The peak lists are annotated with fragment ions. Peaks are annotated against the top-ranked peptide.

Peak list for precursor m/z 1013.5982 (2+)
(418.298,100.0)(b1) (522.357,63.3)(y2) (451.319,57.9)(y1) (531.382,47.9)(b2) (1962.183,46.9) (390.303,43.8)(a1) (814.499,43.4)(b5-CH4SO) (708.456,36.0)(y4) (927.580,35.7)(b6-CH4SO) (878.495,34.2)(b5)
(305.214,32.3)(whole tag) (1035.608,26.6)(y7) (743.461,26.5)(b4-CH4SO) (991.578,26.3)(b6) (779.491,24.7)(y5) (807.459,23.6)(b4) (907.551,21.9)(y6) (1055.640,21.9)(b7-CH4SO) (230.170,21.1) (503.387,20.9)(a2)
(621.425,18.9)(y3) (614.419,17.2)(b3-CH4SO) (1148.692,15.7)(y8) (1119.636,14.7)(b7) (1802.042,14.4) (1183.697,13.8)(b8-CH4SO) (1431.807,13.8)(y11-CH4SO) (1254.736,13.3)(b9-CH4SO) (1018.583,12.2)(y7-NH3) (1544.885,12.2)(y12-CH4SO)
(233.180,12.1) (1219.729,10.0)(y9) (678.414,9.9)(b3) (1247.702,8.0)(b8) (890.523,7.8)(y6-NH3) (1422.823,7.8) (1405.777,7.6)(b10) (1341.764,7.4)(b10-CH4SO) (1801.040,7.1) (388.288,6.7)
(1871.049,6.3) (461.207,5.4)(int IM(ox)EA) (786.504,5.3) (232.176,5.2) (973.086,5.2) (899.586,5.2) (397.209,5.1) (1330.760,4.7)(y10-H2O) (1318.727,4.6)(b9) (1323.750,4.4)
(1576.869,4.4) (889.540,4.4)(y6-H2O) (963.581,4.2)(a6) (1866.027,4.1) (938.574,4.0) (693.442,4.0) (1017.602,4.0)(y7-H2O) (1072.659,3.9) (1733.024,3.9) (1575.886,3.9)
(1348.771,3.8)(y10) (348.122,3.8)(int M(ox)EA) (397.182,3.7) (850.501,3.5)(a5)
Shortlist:
#1 (tmtpro)-IIM(ox)EAIQQASVAK(tmtpro) (prob. 99%)
PTMs: a TMTpro tag on the N-terminus, oxidation on M3 and a TMTpro tag on K13
Formula: C77[13C]14H158N18[15N]4O26S
Calculated mass: 2025.1789 Da
Matched intensity: 83%
Source protein: Polyribonucleotide nucleotidyltransferase 1, mitochondrial (Pnpt1, Q8K1R3)
Location: 570-582
Organism: Mus musculus

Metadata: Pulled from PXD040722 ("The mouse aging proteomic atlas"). The sample analysed here came from Mus musculus. Recorded for this sample: strain: C57BL/6J; genotype: wild type; mixed in run: ages 6, 15, 24 and 30 months. The digesting enzyme was trypsin. The data come from Orbitrap Fusion Lumos.